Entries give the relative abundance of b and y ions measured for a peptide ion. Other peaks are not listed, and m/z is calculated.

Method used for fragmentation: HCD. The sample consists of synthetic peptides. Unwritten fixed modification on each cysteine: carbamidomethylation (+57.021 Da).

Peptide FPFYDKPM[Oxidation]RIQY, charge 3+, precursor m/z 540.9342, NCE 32
[182.081,4] = y1
[245.128,30] = b2
[310.140,3] = y2
[392.197,1] = b3
[412.210,8] = y6++
[476.258,16] = y7++
[533.771,19] = y8++
[555.260,1] = b4
[579.325,3] = y4
[615.303,66] = y9++
[656.331,2] = b10++
[688.837,100] = y10++
[726.360,3] = y5
[737.363,34] = y11++
[823.413,49] = y6
[951.508,7] = y7
[1066.535,7] = y8
[1229.598,3] = y9

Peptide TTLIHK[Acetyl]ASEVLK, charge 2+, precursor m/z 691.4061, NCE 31
[147.113,41] = y1
[203.103,17] = b2
[260.197,35] = y2
[316.187,23] = b3
[429.271,5] = b4
[477.274,70] = y8++
[488.308,11] = y4
[512.277,4] = b9++
[533.816,30] = y9++
[566.330,15] = b5
[575.340,13] = y5
[590.358,41] = y10++
[640.882,16] = y11++
[646.377,35] = y6
[736.435,22] = b6
[816.483,51] = y7
[894.504,13] = b8
[953.541,100] = y8
[1023.547,52] = b9
[1066.625,27] = y9
[1122.615,46] = b10
[1179.710,14] = y10
[1235.699,14] = b11

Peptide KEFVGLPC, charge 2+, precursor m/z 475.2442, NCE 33
[179.048,33] = y1
[258.145,5] = b2
[276.101,100] = y2
[405.213,3] = b3
[504.282,3] = b4
[561.303,4] = b5
[674.387,19] = b6

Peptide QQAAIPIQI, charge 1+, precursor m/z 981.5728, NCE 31
[257.124,23] = b2
[260.160,51] = y2
[328.162,16] = b3
[373.245,5] = y3
[399.199,66] = b4
[470.297,100] = y4
[512.283,29] = b5
[583.381,9] = y5
[609.336,5] = b6
[722.420,3] = b7
[850.478,4] = b8

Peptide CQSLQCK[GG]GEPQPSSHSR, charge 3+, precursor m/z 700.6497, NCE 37
[175.119,7] = y1
[262.151,8] = y2
[289.096,22] = b2
[335.667,11] = y6++
[376.129,18] = b3
[399.210,4] = y3
[448.223,5] = y8++
[486.242,4] = y4
[489.213,5] = b4
[573.274,14] = y5
[617.271,3] = b5
[670.327,100] = y6
[742.339,3] = y12++
[798.385,6] = y7
[895.438,63] = y8
[1081.502,17] = y10

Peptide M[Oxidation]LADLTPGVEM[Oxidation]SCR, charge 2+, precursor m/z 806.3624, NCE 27
[261.127,22] = b2
[332.164,17] = b3
[422.182,1] = y3
[447.191,24] = b4
[476.205,6] = y8++
[526.729,2] = y9++
[560.275,8] = b5
[569.217,3] = y4
[661.323,13] = b6
[698.260,6] = y5
[854.349,5] = y7
[951.402,100] = y8
[1052.450,30] = y9
[1165.534,9] = y10
[1280.561,15] = y11
[1351.598,12] = y12

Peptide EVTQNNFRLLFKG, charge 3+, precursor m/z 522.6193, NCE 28
[204.134,7] = y2
[229.118,15] = b2
[351.203,5] = y3
[440.774,11] = y7++
[497.795,13] = y8++
[551.786,5] = b9++
[554.817,55] = y9++
[618.846,38] = y10++
[669.370,100] = y11++
[718.904,5] = y12++